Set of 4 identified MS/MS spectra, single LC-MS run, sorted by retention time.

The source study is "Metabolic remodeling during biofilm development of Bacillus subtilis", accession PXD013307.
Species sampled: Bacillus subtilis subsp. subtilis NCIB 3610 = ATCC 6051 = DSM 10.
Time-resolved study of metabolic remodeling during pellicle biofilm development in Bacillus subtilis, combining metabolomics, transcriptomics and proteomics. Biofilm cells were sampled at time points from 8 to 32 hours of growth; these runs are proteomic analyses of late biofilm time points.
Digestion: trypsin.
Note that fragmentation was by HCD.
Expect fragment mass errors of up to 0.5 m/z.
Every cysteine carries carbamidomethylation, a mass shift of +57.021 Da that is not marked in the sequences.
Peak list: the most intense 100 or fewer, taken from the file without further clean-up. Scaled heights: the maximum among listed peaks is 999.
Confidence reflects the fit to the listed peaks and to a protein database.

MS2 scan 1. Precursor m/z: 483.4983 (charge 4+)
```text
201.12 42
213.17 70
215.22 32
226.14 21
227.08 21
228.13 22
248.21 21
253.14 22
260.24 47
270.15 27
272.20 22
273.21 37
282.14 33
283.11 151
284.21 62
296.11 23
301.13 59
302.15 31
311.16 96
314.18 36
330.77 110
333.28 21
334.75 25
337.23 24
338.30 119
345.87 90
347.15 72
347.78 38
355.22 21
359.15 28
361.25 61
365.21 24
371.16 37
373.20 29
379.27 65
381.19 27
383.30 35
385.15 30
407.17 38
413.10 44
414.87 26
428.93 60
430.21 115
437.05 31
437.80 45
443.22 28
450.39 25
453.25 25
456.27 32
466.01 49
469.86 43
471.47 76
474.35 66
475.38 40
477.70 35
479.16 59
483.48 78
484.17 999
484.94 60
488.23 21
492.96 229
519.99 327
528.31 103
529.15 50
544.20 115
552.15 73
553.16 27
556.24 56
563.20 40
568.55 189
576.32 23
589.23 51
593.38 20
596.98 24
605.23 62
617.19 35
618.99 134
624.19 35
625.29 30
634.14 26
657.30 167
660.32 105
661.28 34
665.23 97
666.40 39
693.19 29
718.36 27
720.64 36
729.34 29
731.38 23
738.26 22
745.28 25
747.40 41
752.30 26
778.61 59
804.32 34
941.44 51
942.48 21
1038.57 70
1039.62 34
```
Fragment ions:
- 260.24: y2+ +IK
- 361.25: y3+ +T
- 589.23: y5+ +DL
- 345.87: y6++ +T
- 747.40: y7+ +G
- 301.13: b2+ +HY
- 443.22: b4+ +AA
- 556.24: b5+ +L
- 428.93: b7++ +HY
- 492.96: b8++ +Q
- 528.31: b9++ +A
- 456.27: y4-H2O+
- 283.11: b2-H2O+
- 273.21: a2+
- 430.21: y8-NH3++ or y8-H2O++
- 479.16: p-H2O++++
Peptide: HYAALHYQAEGTDLTIK
Conf.: 0.99
Runners-up: none
Bond coverage: 11 of 16
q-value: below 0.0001
Stretches of unproven order: H1-Y2, H6-Y7, D13-L14, I16-K17

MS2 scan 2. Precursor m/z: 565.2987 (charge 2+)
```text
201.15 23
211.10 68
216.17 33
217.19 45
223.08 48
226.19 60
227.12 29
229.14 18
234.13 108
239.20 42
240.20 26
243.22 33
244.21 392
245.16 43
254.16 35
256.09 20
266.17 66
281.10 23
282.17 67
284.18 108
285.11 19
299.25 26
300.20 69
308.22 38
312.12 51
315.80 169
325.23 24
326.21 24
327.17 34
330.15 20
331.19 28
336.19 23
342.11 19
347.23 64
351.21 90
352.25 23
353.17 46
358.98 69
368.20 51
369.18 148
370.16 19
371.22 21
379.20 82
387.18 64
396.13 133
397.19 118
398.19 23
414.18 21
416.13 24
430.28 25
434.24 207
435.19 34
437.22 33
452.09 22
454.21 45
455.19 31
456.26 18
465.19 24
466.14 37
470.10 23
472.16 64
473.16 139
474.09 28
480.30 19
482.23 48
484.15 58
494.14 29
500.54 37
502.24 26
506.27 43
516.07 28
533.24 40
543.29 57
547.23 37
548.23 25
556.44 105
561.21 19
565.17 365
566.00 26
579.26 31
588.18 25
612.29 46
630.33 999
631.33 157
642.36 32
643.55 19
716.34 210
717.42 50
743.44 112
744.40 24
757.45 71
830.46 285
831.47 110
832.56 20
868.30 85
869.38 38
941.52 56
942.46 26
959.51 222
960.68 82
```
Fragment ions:
- 244.21: y2+ +PK
- 506.27: y4+ +FD
- 716.34: y6+ +PI
- 473.16: y8++ +LD
- 299.25: b3+ +QGL
- 414.18: b4+ +D
- 226.19: y2-H2O+
- 281.10: b3-H2O+
- 282.17: b3-NH3+
- 396.13: b4-H2O+
- 868.30: b8-H2O+
- 743.44: a7+
- 556.44: p-H2O++
- 717.42: y6+ 13C
Peptide: QGLDPIFDPK
Conf.: 0.99
Runners-up: none
Bond coverage: 5 of 9
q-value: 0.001
Stretches of unproven order: Q1-G2, P5-I6, F7-D8, P9-K10

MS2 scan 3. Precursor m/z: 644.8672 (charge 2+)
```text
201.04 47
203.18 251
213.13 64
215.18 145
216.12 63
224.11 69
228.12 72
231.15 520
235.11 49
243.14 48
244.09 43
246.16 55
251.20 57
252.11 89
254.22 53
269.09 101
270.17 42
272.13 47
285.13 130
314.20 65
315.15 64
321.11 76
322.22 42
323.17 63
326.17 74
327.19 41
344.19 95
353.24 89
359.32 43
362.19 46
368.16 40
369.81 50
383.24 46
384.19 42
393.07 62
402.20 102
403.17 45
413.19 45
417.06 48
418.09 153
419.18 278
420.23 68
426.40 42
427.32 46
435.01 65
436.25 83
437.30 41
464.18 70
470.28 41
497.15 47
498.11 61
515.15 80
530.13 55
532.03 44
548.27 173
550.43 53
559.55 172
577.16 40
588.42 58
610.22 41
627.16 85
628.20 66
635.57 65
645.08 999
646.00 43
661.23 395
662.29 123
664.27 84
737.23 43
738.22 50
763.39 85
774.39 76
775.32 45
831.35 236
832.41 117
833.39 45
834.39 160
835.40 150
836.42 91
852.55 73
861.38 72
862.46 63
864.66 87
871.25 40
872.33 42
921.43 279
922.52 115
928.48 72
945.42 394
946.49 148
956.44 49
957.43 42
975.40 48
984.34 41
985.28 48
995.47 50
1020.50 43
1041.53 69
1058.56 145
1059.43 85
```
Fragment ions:
- 246.16: y2+ +VK
- 393.07: y3+ +F
- 464.18: y4+ +A
- 577.16: y5+ +L
- 664.27: y6+ +S
- 763.39: y7+ +V
- 864.66: y8+ +T
- 921.43: y9+ +G
- 1020.50: y10+ +V
- 559.55: y11++ +P
- 269.09: b3+ +NGP
- 368.16: b4+ +V
- 251.20: b3-H2O+
- 252.11: b3-NH3+
- 922.52: y9+ 13C
Peptide: NGPVGTVSLAFVK
Conf.: 0.90
Runners-up: none
Bond coverage: 10 of 12
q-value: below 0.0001
Stretches of unproven order: N1-G2, V12-K13

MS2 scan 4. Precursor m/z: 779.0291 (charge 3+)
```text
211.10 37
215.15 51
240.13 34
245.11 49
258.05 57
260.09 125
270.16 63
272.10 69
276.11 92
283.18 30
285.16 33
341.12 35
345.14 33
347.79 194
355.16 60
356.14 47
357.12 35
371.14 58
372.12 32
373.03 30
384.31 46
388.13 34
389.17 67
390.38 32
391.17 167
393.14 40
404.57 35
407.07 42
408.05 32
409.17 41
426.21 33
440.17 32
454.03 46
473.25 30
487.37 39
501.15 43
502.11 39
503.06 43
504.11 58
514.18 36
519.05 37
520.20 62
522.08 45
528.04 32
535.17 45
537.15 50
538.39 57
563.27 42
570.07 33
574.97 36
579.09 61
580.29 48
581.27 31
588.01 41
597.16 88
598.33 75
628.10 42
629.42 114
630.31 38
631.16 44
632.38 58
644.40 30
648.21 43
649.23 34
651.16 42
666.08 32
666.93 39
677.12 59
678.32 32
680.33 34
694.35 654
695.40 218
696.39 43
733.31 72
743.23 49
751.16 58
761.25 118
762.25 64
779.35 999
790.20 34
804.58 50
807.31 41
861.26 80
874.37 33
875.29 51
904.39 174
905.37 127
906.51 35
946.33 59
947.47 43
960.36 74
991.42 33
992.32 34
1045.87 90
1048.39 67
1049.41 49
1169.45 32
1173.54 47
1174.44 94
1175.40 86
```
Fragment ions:
- 393.14: y3+ +SMR
- 597.16: y5+ +GF
- 694.35: y6+ +P
- 347.79: y6++
- 807.31: y7+ +I
- 904.39: y8+ +P
- 991.42: y9+ +S
- 1048.39: y10+ +G
- 946.33: b9+
- 1174.44: b11+ +VE
- 861.26: b17-H2O++ or b17-NH3++
- 905.37: y8+ 13C
- 947.47: b9+ 13C
- 1049.41: y10+ 13C
- 1175.40: b11+ 13C
Peptide: AGTSDDDHFVEIGSPIPGFSMR
Conf.: 0.99
Runners-up: none
Bond coverage: 9 of 21
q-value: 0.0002
Stretches of unproven order: A1-F9, V10-E11, G18-F19, S20-R22